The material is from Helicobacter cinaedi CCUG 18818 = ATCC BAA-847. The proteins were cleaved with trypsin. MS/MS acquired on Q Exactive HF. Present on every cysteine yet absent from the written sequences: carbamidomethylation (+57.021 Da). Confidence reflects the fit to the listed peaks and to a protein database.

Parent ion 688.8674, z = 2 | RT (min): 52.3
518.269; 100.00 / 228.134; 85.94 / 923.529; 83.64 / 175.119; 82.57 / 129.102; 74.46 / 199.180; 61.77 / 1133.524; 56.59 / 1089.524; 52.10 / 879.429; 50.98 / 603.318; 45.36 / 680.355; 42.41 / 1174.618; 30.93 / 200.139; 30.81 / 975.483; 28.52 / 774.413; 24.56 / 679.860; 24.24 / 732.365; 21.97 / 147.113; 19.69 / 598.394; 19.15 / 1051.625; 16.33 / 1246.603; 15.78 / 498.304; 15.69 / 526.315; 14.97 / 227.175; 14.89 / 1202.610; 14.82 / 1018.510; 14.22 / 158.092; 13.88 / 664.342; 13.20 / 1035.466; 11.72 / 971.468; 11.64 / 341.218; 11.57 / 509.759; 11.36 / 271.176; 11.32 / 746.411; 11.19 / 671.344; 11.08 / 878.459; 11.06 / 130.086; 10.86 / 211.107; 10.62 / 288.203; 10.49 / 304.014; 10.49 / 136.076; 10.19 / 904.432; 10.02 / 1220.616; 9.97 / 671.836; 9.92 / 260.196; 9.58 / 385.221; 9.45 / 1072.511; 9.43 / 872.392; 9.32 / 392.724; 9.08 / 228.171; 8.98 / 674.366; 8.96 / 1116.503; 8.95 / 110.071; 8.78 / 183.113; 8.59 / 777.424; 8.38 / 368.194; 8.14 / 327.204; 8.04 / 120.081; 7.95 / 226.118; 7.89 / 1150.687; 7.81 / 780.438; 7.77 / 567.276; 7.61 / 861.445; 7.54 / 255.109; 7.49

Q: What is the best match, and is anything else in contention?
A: IIDRFESNNLR 99%

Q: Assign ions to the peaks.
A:
- y1, 175.119
- y2, 288.203
- y5, 603.318
- y6, 732.365
- y7, 879.429
- y8++, 518.269
- b2, 227.175
- b4, 498.304
- b6, 774.413
- b7, 861.445
- b8, 975.483
- b9, 1089.524
- b10, 1202.610
- y1-NH3, 158.092
- y2-NH3, 271.176
- y3-NH3, 385.221
- y8-NH3, 1018.510
- y8-NH3++, 509.759
- y9-NH3, 1133.524
- b9-NH3, 1072.511
- a2, 199.180
- a10, 1174.618
- precursor-H2O++, 679.860
- precursor-NH3++, 680.355
- int NL-CO, 200.139
- int NL, 228.134
- imm. F, 120.081

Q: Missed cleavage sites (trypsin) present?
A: Missed cleavage count: 1; located after R4.

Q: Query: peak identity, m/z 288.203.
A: The ion at m/z 288.203 is y2, corresponding to the last 2 residues (LR), charge 1+.

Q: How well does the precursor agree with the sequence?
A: Compared with the calculated m/z (688.8677), the error amounts to -0.4 ppm.

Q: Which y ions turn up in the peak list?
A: y1, y2, y5, y6, y7 and y8.